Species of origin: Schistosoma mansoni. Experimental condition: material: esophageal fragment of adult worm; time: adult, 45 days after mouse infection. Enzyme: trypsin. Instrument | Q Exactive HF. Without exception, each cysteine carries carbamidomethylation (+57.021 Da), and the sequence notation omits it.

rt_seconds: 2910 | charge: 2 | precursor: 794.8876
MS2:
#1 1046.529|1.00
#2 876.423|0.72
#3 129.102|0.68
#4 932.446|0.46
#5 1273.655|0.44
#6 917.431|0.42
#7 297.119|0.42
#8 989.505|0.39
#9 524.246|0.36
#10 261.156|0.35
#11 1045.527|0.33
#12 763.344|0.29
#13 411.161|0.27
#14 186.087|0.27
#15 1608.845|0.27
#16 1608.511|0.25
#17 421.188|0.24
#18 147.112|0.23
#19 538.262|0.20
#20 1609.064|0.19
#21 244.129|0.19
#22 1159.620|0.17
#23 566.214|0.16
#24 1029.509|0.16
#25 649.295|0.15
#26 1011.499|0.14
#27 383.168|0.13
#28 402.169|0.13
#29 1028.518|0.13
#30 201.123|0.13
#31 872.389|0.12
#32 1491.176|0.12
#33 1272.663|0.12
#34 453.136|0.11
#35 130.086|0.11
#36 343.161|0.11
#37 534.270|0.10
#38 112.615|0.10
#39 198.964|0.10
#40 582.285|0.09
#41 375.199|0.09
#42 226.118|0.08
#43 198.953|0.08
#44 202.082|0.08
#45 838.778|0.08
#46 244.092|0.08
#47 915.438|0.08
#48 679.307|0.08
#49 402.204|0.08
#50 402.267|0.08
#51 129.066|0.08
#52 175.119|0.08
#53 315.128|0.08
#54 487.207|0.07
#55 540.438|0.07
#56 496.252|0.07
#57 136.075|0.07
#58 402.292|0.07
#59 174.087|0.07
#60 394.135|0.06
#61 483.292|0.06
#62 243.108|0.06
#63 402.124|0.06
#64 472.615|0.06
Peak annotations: 147.11 (y1 +K); 261.16 (y2 +N); 421.19 (y3 +C); 534.27 (y4 +I); 649.30 (y5 +D); 763.34 (y6 +N); 876.42 (y7 +I); 989.51 (y8 +I); 1273.66 (y11 +GNL); 202.08 (b2 +NS); 129.10 (y1-H2O); 130.09 (y1-NH3); 244.13 (y2-NH3); 174.09 (a2); 343.16 (int IND)
Call: NSNGNLIINDICNK
Est. probability: 0.99
Precursor mass error: -4.3 ppm
Bond coverage: 10 of 13
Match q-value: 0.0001
Organism: Schistosoma mansoni
Measured neutral mass: 1587.761 Da